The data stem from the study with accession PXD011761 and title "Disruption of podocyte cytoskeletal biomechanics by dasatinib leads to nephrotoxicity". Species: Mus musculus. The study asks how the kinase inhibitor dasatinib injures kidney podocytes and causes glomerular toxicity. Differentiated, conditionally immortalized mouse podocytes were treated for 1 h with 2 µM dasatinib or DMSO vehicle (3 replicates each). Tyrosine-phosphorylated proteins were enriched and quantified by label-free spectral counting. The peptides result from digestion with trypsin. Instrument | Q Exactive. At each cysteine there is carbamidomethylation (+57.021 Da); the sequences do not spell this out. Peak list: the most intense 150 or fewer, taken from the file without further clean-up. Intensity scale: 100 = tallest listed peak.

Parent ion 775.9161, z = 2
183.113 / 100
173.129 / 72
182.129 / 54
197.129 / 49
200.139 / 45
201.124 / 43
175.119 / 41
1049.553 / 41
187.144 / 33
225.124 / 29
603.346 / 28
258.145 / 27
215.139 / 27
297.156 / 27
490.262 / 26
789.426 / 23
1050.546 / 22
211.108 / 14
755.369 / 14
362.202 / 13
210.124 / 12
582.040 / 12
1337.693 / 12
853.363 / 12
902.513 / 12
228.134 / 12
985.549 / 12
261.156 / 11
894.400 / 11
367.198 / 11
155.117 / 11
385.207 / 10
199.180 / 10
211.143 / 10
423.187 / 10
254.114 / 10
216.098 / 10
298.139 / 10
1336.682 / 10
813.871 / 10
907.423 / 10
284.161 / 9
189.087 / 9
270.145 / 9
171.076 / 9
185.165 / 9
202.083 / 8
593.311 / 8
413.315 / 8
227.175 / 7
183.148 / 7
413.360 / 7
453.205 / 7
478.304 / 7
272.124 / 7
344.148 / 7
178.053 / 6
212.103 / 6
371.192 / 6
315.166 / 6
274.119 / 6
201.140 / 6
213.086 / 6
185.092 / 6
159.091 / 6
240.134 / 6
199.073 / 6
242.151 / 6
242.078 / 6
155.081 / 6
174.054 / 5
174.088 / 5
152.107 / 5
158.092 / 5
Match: LTSTVM[+15.9949]LWLQTNK
Certainty: very high, 99%
Lower-ranked matches: n/a
PTMs: oxidation on M6 | Formula: C69H115N17O21S | Share of listed intensity explained: 27% | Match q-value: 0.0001 | Protein match: F-actin-capping protein subunit beta (Capzb, P47757) | Organism: Mus musculus | Neutral mass: 1549.818 Da | Residues the ladder does not order: L1-T2, S3-V5, N12-K13
Matched peaks:
ion	m/z
immonium W	159.091
a2+	187.144
b2-H2O+	197.129
b2+	215.139
y2+	261.156
b3-H2O+	284.161
y3+	362.202
b4-H2O+	385.207
y4+	490.262
y5+	603.346
y6+	789.426
y7+	902.513
y8-CH4SO+	985.549
y8+	1049.553
y11+	1336.682
y11+ isotope	1337.693